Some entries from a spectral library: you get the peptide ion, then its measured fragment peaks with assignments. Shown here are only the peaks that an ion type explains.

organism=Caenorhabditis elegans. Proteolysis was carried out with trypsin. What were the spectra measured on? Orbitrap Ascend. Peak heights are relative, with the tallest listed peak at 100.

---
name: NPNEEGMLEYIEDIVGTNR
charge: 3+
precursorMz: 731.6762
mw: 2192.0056
masses: [447.231, 546.300, 903.453, 1014.419, 136.076, 774.410, 1177.483, 659.384, 1534.639, 772.292, 1016.538, 358.161, 390.210, 997.396, 1160.462, 521.225, 243.134, 249.160, 755.266, 1290.565, 996.408, 1179.605, 289.162, 175.119, 868.348, 584.230, 641.254, 1159.470, 245.077, 277.155, 406.197, 429.220]
heights: [100, 96, 87, 78, 59, 53, 52, 27, 23, 21, 19, 16, 16, 14, 12, 11, 10, 10, 8, 7, 7, 7, 7, 7, 6, 6, 6, 5, 5, 5, 5, 4]
ion: ["y4+", "y5+", "y8+", "b9+", "immonium Y", "y7+", "b10+", "y6+", "b13+", "b7+", "y9+", "internal-IED", "y3+", "b9-NH3+", "b10-NH3+", "internal-YIED", "internal-LE", "internal-YI-CO", "b7-NH3+", "b11+", "b9-H2O+", "y10+", "y2+", "y1+", "b8-NH3+", "b5+", "b6+", "b10-H2O+", "internal-ED", "internal-YI", "internal-LEY", "y4-H2O+"]
Match probability: 0.98

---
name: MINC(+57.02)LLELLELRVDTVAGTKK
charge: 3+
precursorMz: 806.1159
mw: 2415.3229
masses: [1086.607, 217.137, 893.027, 1029.586, 949.571, 836.486, 245.132, 772.467, 771.967, 724.738, 388.165, 275.081, 1078.095, 129.102, 1143.650, 658.881, 800.437, 359.174, 715.925, 594.361, 1143.148, 715.424, 519.206]
heights: [100, 85, 58, 37, 37, 34, 18, 15, 15, 13, 12, 12, 11, 11, 11, 10, 9, 9, 8, 7, 7, 6, 6]
ion: ["y19++", "a2+", "y16++", "y18++", "y17++", "y15++", "b2+", "y14++ 13C", "y14++", "y19+++", "internal-INC(+57.02)", "internal-NC(+57.02)", "y19-NH3++", "y1-H2O+", "y20++ 13C", "y12++", "p-NH3+++", "b3+", "y13++ 13C", "y11++", "y20++", "y13++", "b4+"]
Match probability: 0.99

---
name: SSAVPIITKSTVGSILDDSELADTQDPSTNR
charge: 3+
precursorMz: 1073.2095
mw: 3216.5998
masses: [574.294, 1104.491, 1033.454, 228.098, 1437.227, 918.427, 1217.576, 689.321, 345.176, 317.182, 246.108, 817.378, 1663.704, 157.061, 175.119, 1441.814, 1184.690, 1346.621, 1548.679, 1433.658, 1776.776, 324.228, 984.575, 1086.484, 1166.679, 289.162, 1057.570, 211.144, 1428.226, 183.149]
heights: [100, 57, 52, 49, 32, 30, 29, 25, 24, 20, 18, 17, 12, 10, 8, 8, 8, 8, 7, 7, 7, 7, 7, 7, 6, 6, 6, 6, 6, 5]
ion: ["y5+", "y10+", "y9+", "b3-H2O+", "y27++", "y8+", "y11+", "y6+", "b4+", "a4+", "b3+", "y7+", "y15+", "b2-H2O+", "y1+", "b15+", "b12+", "y12+", "y14+", "y13+", "y16+", "internal-PII", "b10+", "y10-H2O+", "b12-H2O+", "y2+", "b21++", "internal-PI", "y27-H2O++", "internal-PI-CO"]
Match probability: 0.99

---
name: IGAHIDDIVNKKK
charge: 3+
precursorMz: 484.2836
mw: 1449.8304
masses: [669.380, 722.346, 478.613, 517.346, 446.589, 478.280, 835.430, 129.102, 605.351, 616.414, 365.252, 266.125, 147.113, 959.554, 640.869, 379.208, 171.112, 660.872, 536.822, 275.208, 110.071, 660.372, 403.903, 308.710, 427.582]
heights: [100, 78, 49, 44, 43, 42, 38, 37, 33, 31, 29, 18, 17, 16, 16, 14, 14, 14, 14, 12, 12, 11, 11, 11, 11]
ion: ["y12++", "b7+", "p-NH3+++", "y4+", "y12+++", "p-H2O+++", "b8+", "y1-H2O+", "y10++", "y5+", "y6++", "internal-GAH", "y1+", "y8+", "y11++", "b4+", "b2+", "y12-NH3++", "y9++", "y2+", "immonium H", "y12-H2O++", "y10+++", "y5++", "y11+++"]
Match probability: 0.99